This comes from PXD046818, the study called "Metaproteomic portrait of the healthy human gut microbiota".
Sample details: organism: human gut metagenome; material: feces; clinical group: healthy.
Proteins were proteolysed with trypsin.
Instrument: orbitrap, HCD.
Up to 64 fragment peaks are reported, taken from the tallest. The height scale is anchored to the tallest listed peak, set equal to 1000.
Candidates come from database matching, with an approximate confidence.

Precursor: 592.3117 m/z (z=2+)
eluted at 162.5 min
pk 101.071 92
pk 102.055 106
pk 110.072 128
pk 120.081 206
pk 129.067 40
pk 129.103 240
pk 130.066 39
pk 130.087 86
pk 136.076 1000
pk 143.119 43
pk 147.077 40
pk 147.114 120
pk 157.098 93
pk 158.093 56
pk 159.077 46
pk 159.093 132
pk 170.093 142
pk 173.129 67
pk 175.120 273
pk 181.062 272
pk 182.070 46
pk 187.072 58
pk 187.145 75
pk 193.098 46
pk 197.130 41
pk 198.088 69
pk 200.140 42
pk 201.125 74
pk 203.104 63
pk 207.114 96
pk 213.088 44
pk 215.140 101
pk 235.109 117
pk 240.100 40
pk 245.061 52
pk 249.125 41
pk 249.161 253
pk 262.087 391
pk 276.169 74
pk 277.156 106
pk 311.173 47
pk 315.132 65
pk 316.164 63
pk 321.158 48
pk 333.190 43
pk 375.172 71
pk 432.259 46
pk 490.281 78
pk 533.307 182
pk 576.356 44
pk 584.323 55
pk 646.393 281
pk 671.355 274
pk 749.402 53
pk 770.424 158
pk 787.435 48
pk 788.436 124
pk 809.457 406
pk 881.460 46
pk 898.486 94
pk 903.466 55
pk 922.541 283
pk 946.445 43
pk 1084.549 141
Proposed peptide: NM[+15.9949]LYLTVTGR
Assignment confidence: 99%
Modified residues: oxidation on M2
Formula: C51H86N14O16S
Calculated monoisotopic mass: 1182.6067 Da
Precursor mass error: +1.8 ppm
Neutral mass: 1182.609 Da
Order not shown by the fragments: N1-M2, T8-G9
Fragment annotation: 175.120 y1 +R, 333.190 y3 +TG, 432.259 y4 +V, 533.307 y5 +T, 646.393 y6 +L, 809.457 y7 +Y, 922.541 y8 +L, 262.087 b2 +NM[+15.9949], 375.172 b3 +L, 158.093 y1-17, 316.164 y3-17, 198.088 b2-64, 245.061 b2-17, 311.173 b3-64, 787.435 b7-64, 159.077 int TG, 173.129 int TV-28, 187.145 int LT-28, 197.130 int LT-18, 201.125 int TV, 215.140 int LT, 249.161 int LY-28, 277.156 int LY, 136.076 immonium Y